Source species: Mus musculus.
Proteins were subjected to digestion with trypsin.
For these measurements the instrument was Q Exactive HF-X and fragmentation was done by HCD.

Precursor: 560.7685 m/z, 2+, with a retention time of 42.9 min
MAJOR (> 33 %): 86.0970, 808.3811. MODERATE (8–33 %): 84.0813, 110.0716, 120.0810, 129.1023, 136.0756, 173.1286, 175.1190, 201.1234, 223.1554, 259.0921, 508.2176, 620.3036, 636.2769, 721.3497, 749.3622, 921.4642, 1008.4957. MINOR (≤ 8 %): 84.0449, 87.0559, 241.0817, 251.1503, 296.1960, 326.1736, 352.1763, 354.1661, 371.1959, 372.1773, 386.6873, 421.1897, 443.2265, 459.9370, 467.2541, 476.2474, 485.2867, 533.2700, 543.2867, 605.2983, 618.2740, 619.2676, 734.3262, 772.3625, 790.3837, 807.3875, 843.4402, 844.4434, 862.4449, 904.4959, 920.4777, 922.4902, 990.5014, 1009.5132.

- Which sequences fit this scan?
  EELIQSMDR
Certainty: firm
Runners-up: -

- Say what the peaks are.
  imm E-H2O 84.0449, imm L/I 86.0970, y1 175.1190, b2-H2O 241.0817, b2 259.0921, b3-H2O 354.1661, b3 372.1773, y3 421.1897, b4-H2O 467.2541, y4 508.2176, y5 636.2769, y6 749.3622, y7-H2O 844.4434, y7 862.4449